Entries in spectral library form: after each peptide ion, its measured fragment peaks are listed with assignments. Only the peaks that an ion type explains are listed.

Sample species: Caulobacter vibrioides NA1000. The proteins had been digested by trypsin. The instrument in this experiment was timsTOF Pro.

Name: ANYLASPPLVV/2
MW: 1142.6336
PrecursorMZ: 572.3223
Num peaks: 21
308.194 23 PPL internal
321.158 9 a3
349.149 24 b3
353.182 9 ASPP internal
407.261 32 PPLV internal
427.288 23 y4
445.213 10 b4-NH3
516.247 16 b5-NH3
524.342 100 y5
533.271 31 b5
603.278 15 b6-NH3
611.374 52 y6
620.308 58 b6
664.404 9 y7-H2O
689.359 9 a7
699.357 11 b7-H2O
717.347 8 b7
814.402 32 b8
909.482 45 b9-H2O
927.492 65 b9
1026.563 11 b10
Posterior probability: 99%

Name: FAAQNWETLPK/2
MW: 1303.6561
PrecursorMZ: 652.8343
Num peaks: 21
219.114 37 b2
244.163 36 y2
314.145 8 AQN internal
357.253 9 y3
418.207 11 b4
458.294 19 y4
500.222 10 AQNW internal
515.224 11 b5-NH3
543.785 21 y9(2+)
570.793 17 y10-NH3(2+)
587.341 71 y5
644.328 18 p-NH3(2+)
700.326 12 b6-H2O
701.301 8 b6-NH3
773.420 100 y6
847.370 8 b7
887.454 83 y7
1015.520 76 y8
1044.461 8 b9-NH3
1086.562 49 y9
1157.592 39 y10
Posterior probability: 99%

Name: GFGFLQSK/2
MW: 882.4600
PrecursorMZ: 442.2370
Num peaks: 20
205.095 2 b2
216.134 1 y2-H2O
234.145 4 y2
242.150 2 LQ internal
261.159 2 FL internal
262.119 2 b3
318.181 9 GFL internal
329.182 5 LQS internal
344.193 10 y3-H2O
345.176 11 y3-NH3
362.204 11 y3
389.220 2 FLQ internal
446.240 3 GFLQ internal
457.277 2 y4-H2O
475.285 27 y4
622.356 17 y5
661.367 3 y6-H2O
662.353 7 y6-NH3
679.376 100 y6
809.417 1 y7-NH3
Posterior probability: 99%